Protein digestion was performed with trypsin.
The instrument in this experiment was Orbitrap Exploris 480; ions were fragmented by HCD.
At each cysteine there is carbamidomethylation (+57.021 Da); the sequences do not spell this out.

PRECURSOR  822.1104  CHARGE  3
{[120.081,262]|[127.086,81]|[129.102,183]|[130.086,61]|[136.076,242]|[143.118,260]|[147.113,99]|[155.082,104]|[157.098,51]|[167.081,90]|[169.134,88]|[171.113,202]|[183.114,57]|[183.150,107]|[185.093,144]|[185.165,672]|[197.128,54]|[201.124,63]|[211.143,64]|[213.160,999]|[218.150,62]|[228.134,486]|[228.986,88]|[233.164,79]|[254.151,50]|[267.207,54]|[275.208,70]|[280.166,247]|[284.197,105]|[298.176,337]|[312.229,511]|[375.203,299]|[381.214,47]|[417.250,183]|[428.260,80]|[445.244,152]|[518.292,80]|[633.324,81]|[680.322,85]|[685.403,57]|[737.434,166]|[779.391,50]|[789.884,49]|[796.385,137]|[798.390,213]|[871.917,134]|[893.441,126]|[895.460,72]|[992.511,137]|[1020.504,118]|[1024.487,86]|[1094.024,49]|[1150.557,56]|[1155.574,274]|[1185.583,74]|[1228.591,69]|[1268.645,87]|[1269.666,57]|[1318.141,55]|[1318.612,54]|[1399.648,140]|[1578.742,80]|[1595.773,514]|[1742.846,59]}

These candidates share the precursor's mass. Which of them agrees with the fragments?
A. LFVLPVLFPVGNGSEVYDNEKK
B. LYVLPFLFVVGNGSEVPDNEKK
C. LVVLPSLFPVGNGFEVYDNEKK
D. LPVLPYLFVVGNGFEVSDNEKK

LVVLPSLFPVGNGFEVYDNEKK, choice C.

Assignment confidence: confident, 99%
Fragment annotation: 213.160 [b2] | 185.165 [a2] | 1595.773 [y14] | 312.229 [b3] | 298.176 [int. LPS] | 120.081 [imm(F)] | 280.166 [int. LPS-H2O] | 136.076 [imm(Y)] | 798.390 [y14(2+)] | 129.102 [y1-H2O] | 445.244 [int. PSLF] | 185.093 [int. PS] | 1399.648 [y12] | 796.385 [y6] | 871.917 [y15(2+)] | 1020.504 [y18(2+)] | 183.150 [int. LP-CO] | 147.113 [y1] | 167.081 [int. PS-H2O] | 169.134 [int. PV-CO] | 1024.487 [y8] | 633.324 [y5] | 1578.742 [y14-NH3] | 518.292 [y4] | 895.460 [y7] | 275.208 [y2] | 1228.591 [y10] | 211.143 [int. LP] | 201.124 [int. SL] | 130.086 [y1-NH3] | 1742.846 [y15] | 183.114 [int. SL-H2O] | 197.128 [int. PV] | 157.098 [int. VG] | 254.151 [int. PVG] | 789.884 [y14-NH3(2+)]